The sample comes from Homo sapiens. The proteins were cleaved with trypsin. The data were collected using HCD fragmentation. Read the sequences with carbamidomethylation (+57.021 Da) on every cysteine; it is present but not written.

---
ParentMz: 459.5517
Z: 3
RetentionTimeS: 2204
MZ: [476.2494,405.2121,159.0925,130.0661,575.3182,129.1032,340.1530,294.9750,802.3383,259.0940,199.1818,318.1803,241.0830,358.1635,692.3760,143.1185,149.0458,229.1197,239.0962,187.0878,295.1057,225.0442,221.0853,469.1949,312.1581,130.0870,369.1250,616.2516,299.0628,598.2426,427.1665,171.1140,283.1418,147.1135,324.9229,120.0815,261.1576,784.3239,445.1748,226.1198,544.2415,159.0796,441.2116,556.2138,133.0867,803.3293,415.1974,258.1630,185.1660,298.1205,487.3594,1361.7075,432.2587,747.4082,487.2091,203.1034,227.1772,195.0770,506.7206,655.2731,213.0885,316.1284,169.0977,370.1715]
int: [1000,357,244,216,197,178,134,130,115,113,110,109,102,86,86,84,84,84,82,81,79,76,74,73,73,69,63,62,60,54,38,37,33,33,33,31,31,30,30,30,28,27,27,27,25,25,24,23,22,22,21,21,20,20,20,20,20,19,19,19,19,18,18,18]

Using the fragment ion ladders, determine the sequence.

Neutral precursor mass: 1375.633 Da, from m/z 459.5517 at charge 3+.

y ions read from the C-terminal end; the starting point is water plus a proton (19.018):
y1 147.1135: +128.0957 = K
y2 261.1576: +114.0441 = N
y3 318.1803: +57.0227 = G
y4 405.2121: +87.0318 = S
y5 476.2494: +71.0373 = A
y6 575.3182: +99.0688 = V
Delta (MH+ - last y): 801.32 = a gap (residues unknown)

b series (read from the N-terminus; start 1.007, a proton):
b2 259.0940: +258.0867 = a mass that would fit E + E
b3 358.1635: +99.0695 = V
b4 487.2091: +129.0456 = E
b5 616.2516: +129.0425 = E
b6 802.3383: +186.0867 = W

Putting the steps together: {258.0867}VEEWVASGNK. This is not a full sequence.

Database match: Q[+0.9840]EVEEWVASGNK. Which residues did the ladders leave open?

Q[+0.9840]E weighs 258.085, for the gap of 258.0867.
Peptide mass: 1375.626 Da (calculated).

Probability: 0.99
Marked peaks:
mz,ion
147.11,y(1)
261.16,y(2)
318.18,y(3)
405.21,y(4)
476.25,y(5)
575.32,y(6)
259.09,b(2)
358.16,b(3)
487.21,b(4)
616.25,b(5)
802.34,b(6)
129.10,y(1)-H2O
130.09,y(1)-NH3
241.08,b(2)-H2O
340.15,b(3)-H2O
469.19,b(4)-H2O
598.24,b(5)-H2O
784.32,b(6)-H2O
143.12,int. VA-CO
171.11,int. VA
229.12,int. EV
415.20,int. EWV
427.17,int. EEW-H2O
445.17,int. EEW
544.24,int. VEEW
159.09,Imm-W